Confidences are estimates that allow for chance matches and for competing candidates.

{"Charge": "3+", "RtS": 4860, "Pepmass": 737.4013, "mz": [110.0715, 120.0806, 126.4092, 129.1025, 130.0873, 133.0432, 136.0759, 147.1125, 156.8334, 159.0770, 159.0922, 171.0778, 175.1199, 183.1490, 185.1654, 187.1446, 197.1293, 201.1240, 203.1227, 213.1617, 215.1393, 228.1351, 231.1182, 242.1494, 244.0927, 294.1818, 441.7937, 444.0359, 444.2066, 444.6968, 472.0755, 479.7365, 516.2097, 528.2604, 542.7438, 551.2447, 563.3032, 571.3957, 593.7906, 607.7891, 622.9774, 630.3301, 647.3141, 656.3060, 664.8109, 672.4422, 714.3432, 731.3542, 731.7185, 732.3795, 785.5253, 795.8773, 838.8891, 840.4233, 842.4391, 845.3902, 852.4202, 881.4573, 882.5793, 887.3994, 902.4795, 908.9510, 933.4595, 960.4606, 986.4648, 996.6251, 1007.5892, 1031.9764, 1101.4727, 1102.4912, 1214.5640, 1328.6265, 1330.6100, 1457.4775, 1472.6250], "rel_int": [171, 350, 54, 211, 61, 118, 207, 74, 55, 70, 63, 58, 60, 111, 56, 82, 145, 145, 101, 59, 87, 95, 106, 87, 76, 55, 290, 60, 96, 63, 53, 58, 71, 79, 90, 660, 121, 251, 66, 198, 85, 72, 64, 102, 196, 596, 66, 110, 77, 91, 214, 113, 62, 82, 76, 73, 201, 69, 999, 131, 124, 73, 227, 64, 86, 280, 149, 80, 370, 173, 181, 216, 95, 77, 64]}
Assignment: KEEHESFVDINPLTGIILR
Estimated probability: 0.99
Close rivals: n/a
Mass error: +3.5 ppm
Intensity explained: 56%
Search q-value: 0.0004
Protein's organism: Mus musculus
Precursor neutral mass: 2209.182 Da
Peptide ends: one end was not made by the enzyme
Labelled peaks: 175.1199 is y1, 571.3957 is y5, 672.4422 is y6, 785.5253 is y7, 882.5793 is y8, 441.7937 is y8^2, 996.6251 is y9, 887.3994 is b7, 444.2066 is b7^2, 986.4648 is b8, 1101.4727 is b9, 551.2447 is b9^2, 1214.5640 is b10, 607.7891 is b10^2, 1328.6265 is b11, 664.8109 is b11^2, 656.3060 is b11-17^2, 731.7185 is p-17^3, 159.0770 is int. TG, 187.1446 is int. LT-28, 197.1293 is int. LT-18, 215.1393 is int. LT, 228.1351 is int. IN, 110.0715 is imm. H, 120.0806 is imm. F

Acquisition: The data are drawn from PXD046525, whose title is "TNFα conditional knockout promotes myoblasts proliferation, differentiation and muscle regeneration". The sample analysed here came from Mus musculus. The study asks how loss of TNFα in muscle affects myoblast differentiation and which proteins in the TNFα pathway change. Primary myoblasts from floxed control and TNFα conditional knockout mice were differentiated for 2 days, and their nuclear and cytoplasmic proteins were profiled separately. Sample details: material: primary myoblasts; genotype: floxed control (Tnf flox); time: 2 days differentiation; extract: cytoplasmic protein fraction. Protein digestion was performed with trypsin. Recorded with HCD fragmentation (instrument: Orbitrap Exploris 480).